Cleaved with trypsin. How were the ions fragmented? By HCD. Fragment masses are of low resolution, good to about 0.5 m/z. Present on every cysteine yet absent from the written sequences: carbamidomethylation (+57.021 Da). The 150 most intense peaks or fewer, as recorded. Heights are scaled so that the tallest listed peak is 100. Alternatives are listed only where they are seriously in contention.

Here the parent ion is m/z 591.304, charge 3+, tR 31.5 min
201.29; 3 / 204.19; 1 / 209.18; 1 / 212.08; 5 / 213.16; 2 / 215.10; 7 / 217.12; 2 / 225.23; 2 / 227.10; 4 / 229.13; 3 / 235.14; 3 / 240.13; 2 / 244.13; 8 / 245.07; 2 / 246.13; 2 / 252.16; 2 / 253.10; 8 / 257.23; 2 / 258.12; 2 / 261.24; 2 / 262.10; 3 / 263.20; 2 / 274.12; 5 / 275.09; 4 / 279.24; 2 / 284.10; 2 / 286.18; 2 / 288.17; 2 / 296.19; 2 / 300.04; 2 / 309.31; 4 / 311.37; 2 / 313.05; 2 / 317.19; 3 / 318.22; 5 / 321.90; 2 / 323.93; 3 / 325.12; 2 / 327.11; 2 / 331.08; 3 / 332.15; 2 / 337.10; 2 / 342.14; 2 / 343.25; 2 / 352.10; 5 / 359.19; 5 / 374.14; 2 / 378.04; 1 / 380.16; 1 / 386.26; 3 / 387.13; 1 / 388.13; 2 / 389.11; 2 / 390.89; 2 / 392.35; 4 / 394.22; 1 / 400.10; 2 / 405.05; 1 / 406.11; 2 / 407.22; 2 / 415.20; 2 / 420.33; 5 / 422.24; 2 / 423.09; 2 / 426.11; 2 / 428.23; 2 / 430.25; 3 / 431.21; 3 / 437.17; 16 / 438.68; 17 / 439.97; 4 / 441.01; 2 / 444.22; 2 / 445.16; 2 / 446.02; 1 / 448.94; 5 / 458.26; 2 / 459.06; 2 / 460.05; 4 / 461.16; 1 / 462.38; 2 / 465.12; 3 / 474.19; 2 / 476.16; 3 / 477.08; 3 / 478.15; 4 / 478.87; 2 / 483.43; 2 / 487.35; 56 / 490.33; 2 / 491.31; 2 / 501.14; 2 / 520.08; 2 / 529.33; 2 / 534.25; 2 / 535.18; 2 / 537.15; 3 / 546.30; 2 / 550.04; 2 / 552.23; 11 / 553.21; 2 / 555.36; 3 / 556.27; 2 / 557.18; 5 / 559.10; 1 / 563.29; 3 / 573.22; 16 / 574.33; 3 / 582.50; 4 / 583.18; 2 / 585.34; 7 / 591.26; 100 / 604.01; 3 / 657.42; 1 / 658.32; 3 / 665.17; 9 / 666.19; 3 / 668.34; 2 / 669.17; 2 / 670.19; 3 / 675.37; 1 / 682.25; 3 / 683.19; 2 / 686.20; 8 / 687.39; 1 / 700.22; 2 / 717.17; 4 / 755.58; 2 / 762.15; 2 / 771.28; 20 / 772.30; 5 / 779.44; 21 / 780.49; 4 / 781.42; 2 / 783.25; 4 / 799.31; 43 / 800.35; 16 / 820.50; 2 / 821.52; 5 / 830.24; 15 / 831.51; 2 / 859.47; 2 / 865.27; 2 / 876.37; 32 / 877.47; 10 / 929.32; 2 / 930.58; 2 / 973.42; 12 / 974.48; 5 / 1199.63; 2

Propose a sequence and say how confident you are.
- ITSRDPEPPNIDYVR, secure

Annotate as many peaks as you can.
{"215.10": "b2", "274.12": "y2", "437.17": "y3", "438.68": "y7²⁺", "448.94": "b8²⁺", "458.26": "b4", "487.35": "y8²⁺", "552.23": "y4", "553.21": "y4 iso1", "573.22": "b5", "574.33": "b5 iso1", "585.34": "precursor-H2O³⁺", "665.17": "y5", "666.19": "y5 iso1", "670.19": "b6", "779.44": "y13²⁺ or y6", "799.31": "b7 or b14²⁺", "830.24": "y14²⁺", "876.37": "y7", "877.47": "y7 iso1", "973.42": "y8", "974.48": "y8 iso1", "1199.63": "y10"}

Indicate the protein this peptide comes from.
Uncharacterized oxidoreductase YrbE (yrbE, O05389), residues 152 to 166.

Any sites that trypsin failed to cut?
The missed-cleavage count is 1, with no cut after R4.

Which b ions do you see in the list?
b2, b4, b5, b6 and b8.